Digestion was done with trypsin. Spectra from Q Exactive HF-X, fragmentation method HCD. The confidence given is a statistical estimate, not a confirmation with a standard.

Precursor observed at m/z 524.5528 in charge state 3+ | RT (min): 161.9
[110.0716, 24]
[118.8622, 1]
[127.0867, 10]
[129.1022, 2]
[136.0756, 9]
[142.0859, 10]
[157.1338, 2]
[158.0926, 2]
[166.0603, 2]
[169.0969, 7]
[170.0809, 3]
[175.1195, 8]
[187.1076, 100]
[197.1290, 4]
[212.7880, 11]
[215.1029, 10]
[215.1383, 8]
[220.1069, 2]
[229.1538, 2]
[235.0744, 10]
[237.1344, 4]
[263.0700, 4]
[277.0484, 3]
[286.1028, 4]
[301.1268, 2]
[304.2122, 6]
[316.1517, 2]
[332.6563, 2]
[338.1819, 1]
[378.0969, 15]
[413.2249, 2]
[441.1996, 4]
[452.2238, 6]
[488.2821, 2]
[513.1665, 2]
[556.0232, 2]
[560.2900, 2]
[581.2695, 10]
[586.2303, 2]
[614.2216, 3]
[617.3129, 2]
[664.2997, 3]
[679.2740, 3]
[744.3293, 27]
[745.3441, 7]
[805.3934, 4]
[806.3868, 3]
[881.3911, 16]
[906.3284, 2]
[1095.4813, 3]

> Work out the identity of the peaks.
{"y1": 175.1195, "y2": 338.1819, "y3": 452.2238, "y4": 581.2695, "y5": 744.3293, "y6": 881.3911, "y6^2+": 441.1996, "y8": 1095.4813, "y10^2+": 679.2740, "b2": 215.1029, "b3": 316.1517, "y1-NH3": 158.0926, "a2": 187.1076, "int(TC(cm)-CO)": 235.0744, "int(VH)": 237.1344, "int(TC(cm))": 263.0700, "int(C(cm)D)": 277.0484, "int(TC(cm)D)": 378.0969, "imm. H": 110.0716, "imm. Y": 136.0756}

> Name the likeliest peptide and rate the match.
DVTC(cm)DVHYENYR, 99%

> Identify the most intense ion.
The identity of the m/z 187.1076 peak is a2: the first 2 residues (DV), charge 1+, minus CO.

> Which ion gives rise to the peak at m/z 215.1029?
m/z 215.1029 corresponds to b2, i.e. the first 2 residues (DV), charge 1+.

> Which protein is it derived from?
Septin-5 (Septin5, Q9Z2Q6, Mus musculus), residues 297 to 308; number of other genes with the same peptide: 3.

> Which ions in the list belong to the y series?
y1, y2, y3, y4, y5, y6, y8 and y10.